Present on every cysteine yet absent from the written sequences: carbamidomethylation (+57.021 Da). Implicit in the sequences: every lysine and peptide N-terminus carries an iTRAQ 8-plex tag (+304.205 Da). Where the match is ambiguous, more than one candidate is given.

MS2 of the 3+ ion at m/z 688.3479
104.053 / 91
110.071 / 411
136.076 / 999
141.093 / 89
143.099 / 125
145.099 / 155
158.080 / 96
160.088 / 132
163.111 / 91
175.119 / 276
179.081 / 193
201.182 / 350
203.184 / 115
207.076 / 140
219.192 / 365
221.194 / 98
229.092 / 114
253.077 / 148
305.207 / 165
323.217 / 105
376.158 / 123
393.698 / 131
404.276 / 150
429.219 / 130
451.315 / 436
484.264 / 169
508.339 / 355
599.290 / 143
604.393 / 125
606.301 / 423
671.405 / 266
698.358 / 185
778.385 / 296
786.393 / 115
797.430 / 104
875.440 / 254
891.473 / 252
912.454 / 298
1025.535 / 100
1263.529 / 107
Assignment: ADDPTAYIDVVDTAHR
Probability: 0.99
Modifications: only the fixed ones; Precursor mass error: -2.7 ppm; Backbone bonds with an ion: 9 of 15; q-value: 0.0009; Stretches of unproven order: A1-D3, P4-A6, T13-H15
Fragment annotation: 110.071 imm H, 136.076 imm Y, 175.119 y(1), 484.264 y(4), 599.290 y(5), 606.301 b(3), 698.358 y(6), 786.393 b(5)-H2O, 797.430 y(7), 875.440 b(6), 912.454 y(8), 1025.535 y(9)

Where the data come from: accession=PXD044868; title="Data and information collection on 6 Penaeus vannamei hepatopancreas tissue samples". The sample was prepared from Penaeus vannamei. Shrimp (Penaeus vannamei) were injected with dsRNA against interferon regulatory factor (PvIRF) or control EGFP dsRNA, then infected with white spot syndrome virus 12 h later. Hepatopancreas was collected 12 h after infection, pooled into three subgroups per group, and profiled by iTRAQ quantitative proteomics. Sample details: material: hepatopancreas; treatment: white spot syndrome virus infection; time: 12 h post infection. Proteolysis was carried out with trypsin. Measurements were performed with Q Exactive HF as the instrument.